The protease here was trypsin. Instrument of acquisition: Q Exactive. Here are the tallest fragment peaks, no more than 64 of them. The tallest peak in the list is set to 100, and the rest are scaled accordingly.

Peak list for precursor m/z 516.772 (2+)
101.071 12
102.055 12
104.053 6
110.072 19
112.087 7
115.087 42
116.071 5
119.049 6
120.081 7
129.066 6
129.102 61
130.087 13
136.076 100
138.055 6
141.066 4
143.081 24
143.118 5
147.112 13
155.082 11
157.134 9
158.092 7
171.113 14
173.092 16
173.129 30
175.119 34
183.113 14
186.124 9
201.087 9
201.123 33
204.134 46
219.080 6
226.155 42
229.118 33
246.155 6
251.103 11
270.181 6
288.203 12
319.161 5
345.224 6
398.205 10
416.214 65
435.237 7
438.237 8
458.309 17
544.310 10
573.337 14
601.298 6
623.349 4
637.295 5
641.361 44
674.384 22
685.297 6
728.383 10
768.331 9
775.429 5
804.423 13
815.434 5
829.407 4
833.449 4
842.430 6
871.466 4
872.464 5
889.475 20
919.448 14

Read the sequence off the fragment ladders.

The precursor, m/z 516.772 with charge state 2+, has neutral mass 1031.529 Da.

y series, read from the C-terminus, starting from water plus a proton (19.018):
y1 147.112: +128.094 = K
y2 204.134: +57.022 = G
y3 319.161: +115.027 = D
y4 416.214: +97.053 = P
y5 544.310: +128.096 = K
y6 641.361: +97.051 = P
y7 804.423: +163.062 = Y
y8 919.448: +115.025 = D
Between the last y ion and the whole peptide (MH+): 113.09 = L/I

b series, read from the N-terminus, starting from a proton (1.007):
b2 229.118: +228.111 = maybe D + L/I, or E + V, or M + P; order not shown
b(n) 829.407: +600.289 = a gap (residues unknown)
Final b -> MH+ less water: 185.12 = maybe G + K; order not shown

The matched peptide is IDYPKPDGK, calculated mass 1031.529 Da. Caveat: nothing in these steps tells L from I.

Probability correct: 0.99
Peaks accounted for:
  147.11 y1
  204.13 y2
  319.16 y3
  416.21 y4
  544.31 y5
  641.36 y6
  804.42 y7
  919.45 y8
  229.12 b2
  829.41 b7
  129.10 y1-H2O
  130.09 y1-NH3
  186.12 y2-H2O
  398.21 y4-H2O
  623.35 y6-H2O
  201.12 a2
  438.24 PKPD internal
  136.08 imm(Y)